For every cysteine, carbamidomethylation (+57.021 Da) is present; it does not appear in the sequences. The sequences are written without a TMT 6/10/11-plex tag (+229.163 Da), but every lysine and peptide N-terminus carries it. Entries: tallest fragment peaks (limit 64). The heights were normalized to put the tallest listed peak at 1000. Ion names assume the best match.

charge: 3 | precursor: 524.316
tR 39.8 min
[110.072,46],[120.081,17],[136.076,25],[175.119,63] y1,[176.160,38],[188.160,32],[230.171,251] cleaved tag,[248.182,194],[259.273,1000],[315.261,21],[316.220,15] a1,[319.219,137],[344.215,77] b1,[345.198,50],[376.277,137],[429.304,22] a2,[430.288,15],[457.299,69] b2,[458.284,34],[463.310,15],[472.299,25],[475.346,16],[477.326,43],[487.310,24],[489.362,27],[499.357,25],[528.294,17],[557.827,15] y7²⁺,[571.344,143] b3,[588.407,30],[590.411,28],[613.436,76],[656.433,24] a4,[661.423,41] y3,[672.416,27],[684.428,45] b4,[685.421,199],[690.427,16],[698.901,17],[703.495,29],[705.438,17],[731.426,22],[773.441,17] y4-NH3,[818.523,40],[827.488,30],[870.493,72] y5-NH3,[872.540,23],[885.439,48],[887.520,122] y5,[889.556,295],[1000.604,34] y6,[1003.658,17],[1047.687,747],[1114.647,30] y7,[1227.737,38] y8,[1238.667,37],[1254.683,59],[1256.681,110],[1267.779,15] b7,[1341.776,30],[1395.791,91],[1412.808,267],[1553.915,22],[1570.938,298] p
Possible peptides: {"NINLPEKER": "90%"}
Modifications: only the fixed ones; Chemical formula: C63[13C]8H121N17[15N]2O20; Calculated monoisotopic mass: 1569.9244 Da; Share of listed intensity explained: 25%; Protein's organism: Bacillus subtilis; Precursor neutral mass: 1569.926 Da; Order not fixed by the main ion series: P5-E6

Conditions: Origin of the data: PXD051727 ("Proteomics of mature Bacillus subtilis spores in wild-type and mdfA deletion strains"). The sample is from Bacillus subtilis PY79. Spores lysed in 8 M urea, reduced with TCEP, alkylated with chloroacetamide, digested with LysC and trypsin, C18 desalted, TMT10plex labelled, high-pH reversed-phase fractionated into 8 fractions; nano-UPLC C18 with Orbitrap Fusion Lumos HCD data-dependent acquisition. Conditions of this sample: strain: PY79; material: mature spores; extract: high pH reversed-phase peptide fraction; fraction: 4. The sample was digested using trypsin.